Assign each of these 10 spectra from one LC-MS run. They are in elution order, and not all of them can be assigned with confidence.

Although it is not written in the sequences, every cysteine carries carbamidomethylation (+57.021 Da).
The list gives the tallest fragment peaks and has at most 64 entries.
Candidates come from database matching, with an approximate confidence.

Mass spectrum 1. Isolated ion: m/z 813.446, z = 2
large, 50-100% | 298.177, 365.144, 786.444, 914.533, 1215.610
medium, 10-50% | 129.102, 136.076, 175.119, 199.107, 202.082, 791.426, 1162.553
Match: TPVIDADKPVSSQLR (fairly high, 90%)
Protein: Cytoplasmic dynein 1 heavy chain 1 (DYNC1H1, Q14204)
Peak assignments: 175.119 y1 | 199.107 b2 | 298.177 b3 | 786.444 y7 | 914.533 y8 | 1215.610 y11

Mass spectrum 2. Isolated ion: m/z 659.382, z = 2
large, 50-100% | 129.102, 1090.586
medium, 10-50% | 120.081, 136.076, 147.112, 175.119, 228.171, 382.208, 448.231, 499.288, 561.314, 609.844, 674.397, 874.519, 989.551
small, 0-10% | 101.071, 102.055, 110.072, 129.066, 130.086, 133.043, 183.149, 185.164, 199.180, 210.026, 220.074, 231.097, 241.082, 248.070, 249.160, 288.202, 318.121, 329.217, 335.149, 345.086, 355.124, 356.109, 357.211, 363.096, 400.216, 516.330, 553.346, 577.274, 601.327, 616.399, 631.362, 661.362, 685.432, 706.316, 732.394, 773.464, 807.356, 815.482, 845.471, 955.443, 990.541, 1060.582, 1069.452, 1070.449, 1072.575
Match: VKTDTVLILCR (high, 99%)
Protein: Calcyclin-binding protein (CACYBP, Q9HB71)
Peak assignments: 133.043 imm(C(cam)) | 175.119 y1 | 228.171 b2 | 318.121 y2-NH3 | 329.217 b3 | 335.149 y2 | 448.231 y3 | 561.314 y4 | 601.327 y10-NH3^2+ | 609.844 y10^2+ | 674.397 y5 | 773.464 y6 | 874.519 y7 | 989.551 y8 | 1072.575 y9-H2O | 1090.586 y9

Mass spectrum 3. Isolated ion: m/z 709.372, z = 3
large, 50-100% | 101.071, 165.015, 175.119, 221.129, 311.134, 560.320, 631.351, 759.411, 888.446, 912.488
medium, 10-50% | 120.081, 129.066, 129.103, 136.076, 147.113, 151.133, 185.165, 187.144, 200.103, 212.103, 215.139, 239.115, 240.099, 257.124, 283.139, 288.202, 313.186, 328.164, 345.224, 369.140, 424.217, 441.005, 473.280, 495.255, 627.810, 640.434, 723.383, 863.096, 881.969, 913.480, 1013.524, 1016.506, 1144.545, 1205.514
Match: QAQLAQTLQQQEQASQGLR (high, 99%)
Protein: Nuclear mitotic apparatus protein 1 (NUMA1, Q14980)
Peak assignments: 101.071 a1 | 175.119 y1 | 187.144 internal TL-CO | 200.103 b2 | 215.139 internal TL | 257.124 internal QQ | 288.202 y2 | 311.134 b3-NH3 | 313.186 internal AQL | 328.164 b3 | 345.224 y3 | 424.217 b4-NH3 | 473.280 y4 | 495.255 b5-NH3 | 560.320 y5 | 627.810 y11-H2O^2+ | 631.351 y6 | 723.383 b7-H2O | 759.411 y7 | 888.446 y8 | 1016.506 y9

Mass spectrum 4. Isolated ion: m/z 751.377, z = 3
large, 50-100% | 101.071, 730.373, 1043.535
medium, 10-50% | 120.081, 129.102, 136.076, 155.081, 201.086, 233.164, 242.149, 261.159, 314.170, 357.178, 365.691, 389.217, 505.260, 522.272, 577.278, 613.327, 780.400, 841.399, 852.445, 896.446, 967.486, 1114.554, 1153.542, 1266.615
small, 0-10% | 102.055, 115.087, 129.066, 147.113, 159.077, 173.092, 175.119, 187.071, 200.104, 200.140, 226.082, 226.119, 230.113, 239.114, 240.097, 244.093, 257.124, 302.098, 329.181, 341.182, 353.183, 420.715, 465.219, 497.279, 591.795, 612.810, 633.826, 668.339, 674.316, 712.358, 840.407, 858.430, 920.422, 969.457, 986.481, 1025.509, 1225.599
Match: ADDPLRLDQELQQPQTQEK (high, 99%)
Protein: TP53-binding protein 1 (TP53BP1, Q12888)
Peak assignments: 101.071 imm(Q) | 102.055 imm(E) | 129.102 y1-H2O | 147.113 y1 | 159.077 a2 | 187.071 b2 | 302.098 b3 | 357.178 y6-NH3^2+ | 365.691 y6^2+ | 420.715 y7-H2O^2+ | 505.260 y4 | 577.278 b10^2+ | 633.826 b11^2+ | 668.339 b6 | 712.358 y6-H2O | 730.373 y6 | 841.399 y7-NH3 | 858.430 y7 | 896.446 b8 | 969.457 y8-NH3 | 986.481 y8 | 1153.542 b10

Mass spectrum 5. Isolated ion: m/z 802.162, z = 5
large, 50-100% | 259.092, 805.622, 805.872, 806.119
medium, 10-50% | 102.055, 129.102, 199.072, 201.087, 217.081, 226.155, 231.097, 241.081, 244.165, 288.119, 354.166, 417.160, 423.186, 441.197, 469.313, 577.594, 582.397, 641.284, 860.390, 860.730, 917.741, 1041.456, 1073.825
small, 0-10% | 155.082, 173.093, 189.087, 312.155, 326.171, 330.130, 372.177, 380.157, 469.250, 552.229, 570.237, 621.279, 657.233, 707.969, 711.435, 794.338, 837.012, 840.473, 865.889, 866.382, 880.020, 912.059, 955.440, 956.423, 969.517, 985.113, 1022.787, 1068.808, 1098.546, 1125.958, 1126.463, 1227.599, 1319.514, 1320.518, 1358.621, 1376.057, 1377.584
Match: EEISEAEPGGGSLGDGRPPEESAHEMMEEEEEIPKPK (fairly high, 90%)
Protein: Eukaryotic peptide chain release factor GTP-binding subunit ERF3A (GSPT1, P15170)
Peak assignments: 102.055 a1 | 129.102 y1-H2O | 226.155 y2-H2O | 231.097 a2 | 241.081 b2-H2O | 244.165 y2 | 259.092 b2 | 288.119 internal SEA | 330.130 internal EAE | 354.166 b3-H2O | 372.177 b3 | 417.160 internal SEAE | 441.197 b4-H2O | 469.313 y4 | 570.237 b5-H2O | 582.397 y5 | 641.284 b6-H2O | 711.435 y6 | 840.473 y7 | 860.390 y22^3+ | 860.730 y22^3+ 13C | 917.741 y24^3+ | 955.440 y25^3+ | 969.517 y8 | 1041.456 y29^3+ | 1073.825 y30^3+ | 1098.546 y9 | 1126.463 y19-NH3^2+ | 1227.599 y10 | 1358.621 y11

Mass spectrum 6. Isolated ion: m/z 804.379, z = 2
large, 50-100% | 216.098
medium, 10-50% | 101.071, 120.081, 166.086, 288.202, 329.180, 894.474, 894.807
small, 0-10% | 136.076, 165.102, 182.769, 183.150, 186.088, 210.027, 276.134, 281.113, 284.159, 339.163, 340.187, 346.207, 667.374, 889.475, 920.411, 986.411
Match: TNLQPLESTQSQDF (fairly high, 90%)
Protein: DNA replication complex GINS protein PSF2 (GINS2, Q9Y248)
Peak assignments: 101.071 imm(Q) | 120.081 imm(F) | 166.086 y1 | 216.098 b2 | 281.113 y2 | 329.180 b3 | 340.187 internal PLE | 667.374 b6

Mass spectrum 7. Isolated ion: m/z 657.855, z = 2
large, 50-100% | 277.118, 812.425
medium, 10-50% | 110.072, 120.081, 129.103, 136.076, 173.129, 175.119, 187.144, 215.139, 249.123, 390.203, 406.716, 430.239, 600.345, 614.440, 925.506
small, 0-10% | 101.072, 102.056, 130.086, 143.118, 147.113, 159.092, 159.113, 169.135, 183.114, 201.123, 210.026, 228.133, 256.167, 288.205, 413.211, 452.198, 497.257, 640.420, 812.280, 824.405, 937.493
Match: FEILPDGLPSAR (high, 99%)
Protein: FERM domain-containing protein 6 (FRMD6, Q96NE9)
Peak assignments: 102.056 imm(E) | 120.081 imm(F) | 175.119 y1 | 249.123 a2 | 277.118 b2 | 390.203 b3 | 406.716 y8^2+ | 413.211 y4-NH3 | 430.239 y4 | 600.345 b5 | 812.425 y8 | 925.506 y9

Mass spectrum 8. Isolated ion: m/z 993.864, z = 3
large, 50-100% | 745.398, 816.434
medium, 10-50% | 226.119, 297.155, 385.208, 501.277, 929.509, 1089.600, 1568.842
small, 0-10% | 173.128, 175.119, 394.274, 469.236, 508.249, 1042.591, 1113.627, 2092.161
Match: TVESGLEVAAAPSVTPQAGTALLAPFPTQR (low, 60%) / something unlisted (low, 40%)
Peak assignments: 173.128 a2 | 175.119 y1 | 226.119 internal PQ | 297.155 internal PQA | 385.208 internal PSVT | 501.277 y4 | 745.398 y6 | 816.434 y7 | 929.509 y8 | 1042.591 y9 | 1113.627 y10

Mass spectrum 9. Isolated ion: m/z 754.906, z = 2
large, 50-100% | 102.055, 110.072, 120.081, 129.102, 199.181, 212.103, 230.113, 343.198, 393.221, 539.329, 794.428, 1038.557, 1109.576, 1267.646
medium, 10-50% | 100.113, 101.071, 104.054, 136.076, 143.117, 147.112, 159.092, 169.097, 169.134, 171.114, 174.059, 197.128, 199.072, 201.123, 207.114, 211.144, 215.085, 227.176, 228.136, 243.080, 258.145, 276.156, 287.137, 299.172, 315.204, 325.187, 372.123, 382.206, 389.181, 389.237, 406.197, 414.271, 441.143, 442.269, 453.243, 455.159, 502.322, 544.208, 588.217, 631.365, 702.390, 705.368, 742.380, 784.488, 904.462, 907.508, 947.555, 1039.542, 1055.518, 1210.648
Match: AGLGTAMLYELIEK (high, 99%)
Protein: E3 ubiquitin-protein ligase RNF25 (RNF25, Q96BH1)
Peak assignments: 101.071 a2 | 102.055 imm(E) | 104.054 imm(M) | 129.102 y1-H2O | 136.076 imm(Y) | 147.112 y1 | 212.103 internal GTA-H2O | 228.136 internal GLG | 230.113 internal GTA | 258.145 y2-H2O | 276.156 y2 | 299.172 b4 | 343.198 internal LGTA | 382.206 b5-H2O | 389.237 y3 | 406.197 internal LYE | 453.243 b6-H2O | 502.322 y4 | 631.365 y5 | 794.428 y6 | 907.508 y7 | 1038.557 y8 | 1109.576 y9 | 1210.648 y10 | 1267.646 y11

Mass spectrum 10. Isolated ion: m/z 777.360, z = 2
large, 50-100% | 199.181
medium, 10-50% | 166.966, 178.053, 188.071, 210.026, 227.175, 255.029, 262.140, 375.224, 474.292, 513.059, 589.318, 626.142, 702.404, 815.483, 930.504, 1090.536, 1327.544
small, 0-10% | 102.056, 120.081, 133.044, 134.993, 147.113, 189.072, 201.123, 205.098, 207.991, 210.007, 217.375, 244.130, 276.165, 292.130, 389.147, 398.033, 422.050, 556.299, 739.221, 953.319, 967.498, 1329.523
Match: IISQNCCSAPAGLY (low, 60%) / something unlisted (low, 40%)
Peak assignments: 133.044 imm(C(cam)) | 199.181 a2 | 227.175 b2 | 556.299 b5 | 1327.544 y12

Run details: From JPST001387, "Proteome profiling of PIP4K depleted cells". Species sampled: Homo sapiens. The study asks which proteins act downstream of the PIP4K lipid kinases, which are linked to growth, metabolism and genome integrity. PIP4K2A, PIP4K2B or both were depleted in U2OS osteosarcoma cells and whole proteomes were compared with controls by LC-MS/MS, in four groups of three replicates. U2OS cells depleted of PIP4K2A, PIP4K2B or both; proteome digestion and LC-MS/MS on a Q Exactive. Sample details: strain: U2OS; material: cells. Enzymatic digestion was performed using trypsin. Measurements were performed with Q Exactive as the instrument.